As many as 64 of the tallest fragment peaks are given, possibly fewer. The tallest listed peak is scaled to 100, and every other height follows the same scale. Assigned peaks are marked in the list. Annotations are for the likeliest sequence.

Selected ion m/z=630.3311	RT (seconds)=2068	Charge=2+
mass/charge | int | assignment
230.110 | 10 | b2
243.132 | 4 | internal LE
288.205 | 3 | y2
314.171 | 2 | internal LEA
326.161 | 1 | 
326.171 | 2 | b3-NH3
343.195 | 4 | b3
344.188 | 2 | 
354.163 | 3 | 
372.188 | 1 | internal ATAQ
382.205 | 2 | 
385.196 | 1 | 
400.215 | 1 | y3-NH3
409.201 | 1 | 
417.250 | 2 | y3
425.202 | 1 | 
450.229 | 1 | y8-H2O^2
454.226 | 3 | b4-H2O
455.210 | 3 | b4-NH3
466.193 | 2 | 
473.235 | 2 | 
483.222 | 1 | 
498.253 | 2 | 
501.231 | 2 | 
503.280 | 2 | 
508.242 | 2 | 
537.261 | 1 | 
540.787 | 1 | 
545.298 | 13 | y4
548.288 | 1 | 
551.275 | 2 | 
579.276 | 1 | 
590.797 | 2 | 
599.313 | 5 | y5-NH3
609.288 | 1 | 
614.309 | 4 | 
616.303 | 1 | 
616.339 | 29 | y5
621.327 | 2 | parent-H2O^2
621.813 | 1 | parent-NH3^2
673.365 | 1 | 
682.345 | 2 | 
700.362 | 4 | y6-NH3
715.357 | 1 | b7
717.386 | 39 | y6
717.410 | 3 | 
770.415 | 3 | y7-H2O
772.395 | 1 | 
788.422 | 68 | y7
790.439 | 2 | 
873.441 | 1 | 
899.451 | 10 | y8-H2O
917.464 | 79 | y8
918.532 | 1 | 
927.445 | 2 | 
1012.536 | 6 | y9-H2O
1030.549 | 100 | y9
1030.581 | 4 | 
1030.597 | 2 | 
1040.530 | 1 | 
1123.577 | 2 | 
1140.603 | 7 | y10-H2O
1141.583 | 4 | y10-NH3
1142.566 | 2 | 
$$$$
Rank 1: TQLEATAQELR
Assignment confidence: confident, 99%
PTMs: none
Chemical formula: C52H90N16O20
Theoretical neutral mass: 1258.6517 Da
Precursor mass error: -3.2 ppm
Matched intensity: 86%
Bonds covered: 8 of 10
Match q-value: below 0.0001
Measured neutral mass: 1258.648 Da
Order taken from the database: T1-Q2, L10-R11

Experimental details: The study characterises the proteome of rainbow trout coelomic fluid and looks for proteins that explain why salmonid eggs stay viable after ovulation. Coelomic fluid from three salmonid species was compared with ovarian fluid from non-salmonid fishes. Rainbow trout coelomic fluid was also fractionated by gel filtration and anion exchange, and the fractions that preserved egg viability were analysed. The enzyme used for digestion was trypsin. Instrument | timsTOF Pro.